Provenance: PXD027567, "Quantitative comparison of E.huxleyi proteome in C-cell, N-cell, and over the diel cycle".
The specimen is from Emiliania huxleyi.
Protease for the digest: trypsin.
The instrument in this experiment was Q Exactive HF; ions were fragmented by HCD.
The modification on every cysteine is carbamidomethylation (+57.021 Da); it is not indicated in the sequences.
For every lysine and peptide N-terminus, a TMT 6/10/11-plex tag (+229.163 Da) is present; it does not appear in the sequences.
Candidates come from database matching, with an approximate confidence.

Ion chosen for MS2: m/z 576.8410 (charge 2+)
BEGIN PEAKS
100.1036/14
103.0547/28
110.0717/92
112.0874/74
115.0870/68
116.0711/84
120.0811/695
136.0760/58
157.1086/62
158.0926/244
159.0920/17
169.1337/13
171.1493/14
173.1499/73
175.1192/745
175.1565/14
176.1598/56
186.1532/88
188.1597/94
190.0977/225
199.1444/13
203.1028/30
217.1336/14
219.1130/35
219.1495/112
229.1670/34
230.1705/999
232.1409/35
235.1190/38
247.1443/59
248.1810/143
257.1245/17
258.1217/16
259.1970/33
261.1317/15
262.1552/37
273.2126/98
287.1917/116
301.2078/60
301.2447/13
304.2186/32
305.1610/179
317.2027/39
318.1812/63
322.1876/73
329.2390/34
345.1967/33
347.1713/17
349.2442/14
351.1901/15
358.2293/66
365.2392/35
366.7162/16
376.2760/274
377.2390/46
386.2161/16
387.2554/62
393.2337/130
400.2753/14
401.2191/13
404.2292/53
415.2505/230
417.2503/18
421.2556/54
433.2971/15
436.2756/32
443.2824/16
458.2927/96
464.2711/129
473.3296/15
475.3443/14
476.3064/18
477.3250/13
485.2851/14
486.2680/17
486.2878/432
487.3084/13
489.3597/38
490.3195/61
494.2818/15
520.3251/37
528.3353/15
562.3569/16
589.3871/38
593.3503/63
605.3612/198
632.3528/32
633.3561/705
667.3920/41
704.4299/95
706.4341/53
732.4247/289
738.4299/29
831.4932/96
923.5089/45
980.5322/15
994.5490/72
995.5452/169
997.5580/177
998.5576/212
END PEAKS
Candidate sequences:
1. GQAFVVFR | 99%
Mods: only the fixed ones | Molecular formula: C52[13C]4H86N13[15N]O12 | Theoretical neutral mass: 1151.6654 Da | Error: +1.8 ppm | Backbone bonds with an ion: 7 of 7 | Precursor neutral mass: 1151.667 Da | Residues the ladder does not order: none
Fragment ions:
230.1705 → tag ion
175.1192 → y1
633.3561 → b4
120.0811 → imm(F)
486.2878 → b3
732.4247 → b5
158.0926 → y1-NH3
415.2505 → b2
605.3612 → a4
305.1610 → y2-NH3
287.1917 → b1
219.1495 → internal FV-CO
831.4932 → b6
458.2927 → a3
704.4299 → a5
112.0874 → imm(R-NH3)
322.1876 → y2
318.1812 → internal AFV
387.2554 → a2
157.1086 → y1-H2O
247.1443 → internal FV
421.2556 → y3
404.2292 → y3-NH3
667.3920 → y5
520.3251 → y4
219.1130 → internal AF
259.1970 → a1
738.4299 → y6
417.2503 → internal AFVV
347.1713 → internal QAF
171.1493 → internal VV-CO
199.1444 → internal VV